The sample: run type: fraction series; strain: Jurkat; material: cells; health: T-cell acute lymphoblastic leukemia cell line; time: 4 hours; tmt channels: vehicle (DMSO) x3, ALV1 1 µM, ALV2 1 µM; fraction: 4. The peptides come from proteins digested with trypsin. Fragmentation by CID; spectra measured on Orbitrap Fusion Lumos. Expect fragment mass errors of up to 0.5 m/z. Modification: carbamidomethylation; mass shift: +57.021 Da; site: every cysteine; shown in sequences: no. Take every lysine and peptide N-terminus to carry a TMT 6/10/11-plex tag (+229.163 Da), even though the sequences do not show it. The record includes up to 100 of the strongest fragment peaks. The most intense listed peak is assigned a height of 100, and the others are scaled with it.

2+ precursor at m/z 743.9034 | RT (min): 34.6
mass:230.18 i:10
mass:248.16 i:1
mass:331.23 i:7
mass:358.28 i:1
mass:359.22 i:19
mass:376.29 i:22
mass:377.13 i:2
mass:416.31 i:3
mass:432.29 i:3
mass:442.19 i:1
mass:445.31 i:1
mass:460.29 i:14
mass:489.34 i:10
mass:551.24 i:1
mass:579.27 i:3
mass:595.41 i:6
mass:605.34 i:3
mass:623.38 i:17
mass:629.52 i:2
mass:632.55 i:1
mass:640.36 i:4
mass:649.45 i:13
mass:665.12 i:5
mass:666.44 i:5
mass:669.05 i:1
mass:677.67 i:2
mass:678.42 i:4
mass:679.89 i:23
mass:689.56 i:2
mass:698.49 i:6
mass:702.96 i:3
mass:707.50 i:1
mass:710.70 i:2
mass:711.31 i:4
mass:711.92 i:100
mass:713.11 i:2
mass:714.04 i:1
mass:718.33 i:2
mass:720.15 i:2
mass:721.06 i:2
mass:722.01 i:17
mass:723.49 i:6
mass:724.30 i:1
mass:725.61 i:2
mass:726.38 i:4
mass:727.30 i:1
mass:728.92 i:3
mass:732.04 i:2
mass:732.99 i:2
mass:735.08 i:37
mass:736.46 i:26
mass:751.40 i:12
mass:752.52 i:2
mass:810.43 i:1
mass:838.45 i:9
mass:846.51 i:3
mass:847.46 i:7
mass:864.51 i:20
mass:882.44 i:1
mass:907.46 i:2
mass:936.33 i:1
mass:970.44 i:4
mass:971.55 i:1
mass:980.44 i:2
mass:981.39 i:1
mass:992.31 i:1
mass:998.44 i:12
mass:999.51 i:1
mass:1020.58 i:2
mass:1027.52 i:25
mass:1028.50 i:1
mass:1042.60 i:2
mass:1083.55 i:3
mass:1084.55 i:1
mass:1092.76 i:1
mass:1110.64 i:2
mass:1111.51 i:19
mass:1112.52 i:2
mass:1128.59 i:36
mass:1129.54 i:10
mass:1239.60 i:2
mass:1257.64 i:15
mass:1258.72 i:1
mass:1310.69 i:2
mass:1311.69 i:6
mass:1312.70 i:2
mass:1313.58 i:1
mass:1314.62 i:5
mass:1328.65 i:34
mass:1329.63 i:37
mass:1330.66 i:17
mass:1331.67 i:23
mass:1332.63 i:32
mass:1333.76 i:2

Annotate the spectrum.
y1 376.29, y2 489.34, y3 649.45, y4 736.46, y5 864.51, y6 1027.52, y7 1128.59, b1 359.22, b2 460.29, b3 623.38, b4 751.40, b5 838.45, b6 998.44, b7 1111.51, y5-H2O 846.51, y5-NH3 847.46, b3-H2O 605.34, a1 331.23, a2 432.29, a3 595.41, a4 723.49, a6 970.44, a7 1083.55, precursor-H2O++ 735.08, y1 M+1 377.13, b4 M+1 752.52, b6 M+1 999.51, y6 M+1 1028.50, b7 M+1 1112.52, y7 M+1 1129.54

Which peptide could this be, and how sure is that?
ETYQSCLK, near certain